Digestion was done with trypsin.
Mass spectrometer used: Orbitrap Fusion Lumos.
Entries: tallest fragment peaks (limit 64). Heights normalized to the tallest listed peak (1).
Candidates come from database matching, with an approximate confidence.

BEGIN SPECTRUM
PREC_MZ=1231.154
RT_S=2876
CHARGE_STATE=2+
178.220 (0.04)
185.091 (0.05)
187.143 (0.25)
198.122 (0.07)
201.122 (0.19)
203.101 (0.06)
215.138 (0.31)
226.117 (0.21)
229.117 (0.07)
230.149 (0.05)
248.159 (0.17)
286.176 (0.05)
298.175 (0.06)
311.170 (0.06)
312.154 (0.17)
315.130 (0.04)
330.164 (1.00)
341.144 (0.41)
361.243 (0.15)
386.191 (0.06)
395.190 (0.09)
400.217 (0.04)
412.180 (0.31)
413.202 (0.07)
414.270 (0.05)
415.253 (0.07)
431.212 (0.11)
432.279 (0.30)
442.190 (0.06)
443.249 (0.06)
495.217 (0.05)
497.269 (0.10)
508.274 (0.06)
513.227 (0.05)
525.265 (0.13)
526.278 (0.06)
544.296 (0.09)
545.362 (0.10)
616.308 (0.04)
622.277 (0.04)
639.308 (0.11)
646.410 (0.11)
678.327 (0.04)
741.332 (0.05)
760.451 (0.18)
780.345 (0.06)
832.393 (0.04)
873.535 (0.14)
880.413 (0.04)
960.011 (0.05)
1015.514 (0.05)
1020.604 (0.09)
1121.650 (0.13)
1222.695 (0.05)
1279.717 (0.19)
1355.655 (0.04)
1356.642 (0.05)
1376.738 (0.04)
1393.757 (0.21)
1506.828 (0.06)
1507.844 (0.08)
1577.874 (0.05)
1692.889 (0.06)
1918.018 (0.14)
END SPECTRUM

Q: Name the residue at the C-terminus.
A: K, lysine.

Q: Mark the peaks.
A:
| m/z | ion |
|---|---|
| 248.159 | y2 +TK |
| 361.243 | y3 +L |
| 432.279 | y4 +A |
| 545.362 | y5 +I |
| 646.410 | y6 +T |
| 760.451 | y7 +N |
| 873.535 | y8 +L |
| 1020.604 | y9 +F |
| 1121.650 | y10 +T |
| 1222.695 | y11 +T |
| 1279.717 | y12 +G |
| 1393.757 | y13 +N |
| 1577.874 | y15 +AL |
| 1918.018 | y18 +PQD |
| 215.138 | b2 +TL |
| 330.164 | b3 +D |
| 443.249 | b4 +I |
| 544.296 | b5 +T |
| 230.149 | y2-H2O |
| 414.270 | y4-H2O |
| 415.253 | y4-NH3 |
| 1376.738 | y13-NH3 |
| 312.154 | b3-H2O |
| 187.143 | a2 |
| 185.091 | int. TT-H2O |
| 198.122 | int. PQ-CO |
| 201.122 | int. LD-CO |
| 203.101 | int. TT |
| 226.117 | int. PQ |
| 229.117 | int. LD |
| 286.176 | int. TIA |
| 315.130 | int. QDA |
| 341.144 | int. PQD |
| 400.217 | int. NTIA |
| 412.180 | int. PQDA |
| 442.190 | int. TPQD |
| 525.265 | int. PQDAL |
| 639.308 | int. PQDALN |

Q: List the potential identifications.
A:
1. TLDITPQDALNGTTFLNTIALTK, secure, 99%

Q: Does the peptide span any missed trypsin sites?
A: None present.